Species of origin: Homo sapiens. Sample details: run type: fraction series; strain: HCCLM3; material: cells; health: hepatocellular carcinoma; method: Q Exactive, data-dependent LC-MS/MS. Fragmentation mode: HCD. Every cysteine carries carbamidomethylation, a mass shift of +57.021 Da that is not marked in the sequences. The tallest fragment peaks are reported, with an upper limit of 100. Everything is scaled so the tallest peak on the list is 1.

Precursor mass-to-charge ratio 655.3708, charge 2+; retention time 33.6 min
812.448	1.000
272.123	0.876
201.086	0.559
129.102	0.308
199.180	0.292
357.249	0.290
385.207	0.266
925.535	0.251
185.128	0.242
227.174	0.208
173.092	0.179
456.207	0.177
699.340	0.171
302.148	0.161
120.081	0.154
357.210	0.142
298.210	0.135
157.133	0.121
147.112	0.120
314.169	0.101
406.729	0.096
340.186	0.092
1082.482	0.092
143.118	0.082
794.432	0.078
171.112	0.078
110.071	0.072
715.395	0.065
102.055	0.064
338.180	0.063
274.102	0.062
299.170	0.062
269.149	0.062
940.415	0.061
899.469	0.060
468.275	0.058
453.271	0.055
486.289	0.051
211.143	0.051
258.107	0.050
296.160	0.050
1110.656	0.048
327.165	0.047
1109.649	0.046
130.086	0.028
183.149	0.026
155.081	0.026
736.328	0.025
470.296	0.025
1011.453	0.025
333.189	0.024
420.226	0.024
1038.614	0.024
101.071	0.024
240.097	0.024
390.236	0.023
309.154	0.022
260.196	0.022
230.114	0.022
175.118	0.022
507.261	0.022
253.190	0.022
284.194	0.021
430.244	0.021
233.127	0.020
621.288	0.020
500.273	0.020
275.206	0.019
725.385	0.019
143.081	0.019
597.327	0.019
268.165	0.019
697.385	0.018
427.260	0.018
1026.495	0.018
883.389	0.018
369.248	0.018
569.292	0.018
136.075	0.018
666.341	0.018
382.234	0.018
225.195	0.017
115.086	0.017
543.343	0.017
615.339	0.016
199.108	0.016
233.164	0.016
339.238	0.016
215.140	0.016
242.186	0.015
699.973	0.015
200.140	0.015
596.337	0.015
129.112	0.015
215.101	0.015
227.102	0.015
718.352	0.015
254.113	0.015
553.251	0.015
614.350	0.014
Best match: AEALLPTQEPLK
Conf.: 0.99
Theoretical neutral mass: 1308.7289 Da | Precursor error: -1.4 ppm | Share of listed intensity explained: 77% | Backbone bonds with an ion: 10 of 11 | Organism: Homo sapiens | Residues whose order the peaks leave open: A1-E2
Identified fragments: 147.112: y1+, 260.196: y2+, 357.249: y3+, 486.289: y4+, 614.350: y5+, 715.395: y6+, 812.448: y7+, 406.729: y7++, 925.535: y8+, 1038.614: y9+, 1109.649: y10+, 201.086: b2+, 272.123: b3+, 385.207: b4+, 129.102: y1-H2O+, 130.086: y1-NH3+, 242.186: y2-H2O+, 339.238: y3-H2O+, 468.275: y4-H2O+, 596.337: y5-H2O+, 597.327: y5-NH3+, 697.385: y6-H2O+, 794.432: y7-H2O+, 254.113: b3-H2O+, 173.092: a2+, 357.210: a4+, 157.133: int. AL-CO, 171.112: int. PT-CO, 183.149: int. LP-CO, 185.128: int. AL, 199.108: int. PT, 199.180: int. LL-CO, 211.143: int. LP, 227.102: int. EP, 227.174: int. LL, 230.114: int. TQ, 240.097: int. QE-H2O, 258.107: int. QE, 296.160: int. EAL-H2O, 298.210: int. ALL, 309.154: int. PTQ-H2O, 314.169: int. EAL, 327.165: int. PTQ, 340.186: int. EPL, 456.207: int. PTQE, 666.341: int. PTQEPL, 101.071: Q immonium, 102.055: E immonium, 1110.656: y10+ 13C